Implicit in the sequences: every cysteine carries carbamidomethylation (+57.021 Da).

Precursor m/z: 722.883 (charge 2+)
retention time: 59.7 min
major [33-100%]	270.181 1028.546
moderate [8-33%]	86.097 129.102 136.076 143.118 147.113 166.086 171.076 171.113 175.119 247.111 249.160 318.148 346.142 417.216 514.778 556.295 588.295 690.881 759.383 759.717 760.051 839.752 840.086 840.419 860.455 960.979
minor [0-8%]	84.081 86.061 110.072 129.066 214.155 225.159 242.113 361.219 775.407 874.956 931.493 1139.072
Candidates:
#1 VAVM(+15.99)PAGSQQVSVR: 0.99
Modified residues: oxidation on M4 | Chemical formula: C60H105N19O20S | Monoisotopic mass: 1443.7504 Da | Bond coverage: 7 of 13 | Protein match: Starch-binding domain-containing protein 1 (STBD1, O95210) | Residues: 254-267 | Organism: Homo sapiens | Measured neutral mass: 1443.751 Da | Stretches of unproven order: V1-A2, G7-V11, S12-V13
Assignments: 129.066 is int(AG), 143.118 is a2, 171.113 is b2, 175.119 is y1, 247.111 is int(VM(+15.99)), 270.181 is b3, 318.148 is int(AVM(+15.99)), 361.219 is y3, 417.216 is b4, 514.778 is y10 2+, 556.295 is y11-CH4SO 2+, 588.295 is y11 2+, 690.881 is precursor-CH4SO 2+, 860.455 is y8, 931.493 is y9, 1028.546 is y10

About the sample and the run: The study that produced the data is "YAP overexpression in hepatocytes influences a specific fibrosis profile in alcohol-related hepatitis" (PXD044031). The sample derives from Homo sapiens. Recorded for this sample: material: liver tissue; extract: insoluble fraction (RIPA pellet re-extraction). Digest: trypsin. Instrument and fragmentation method: Q Exactive Plus, HCD.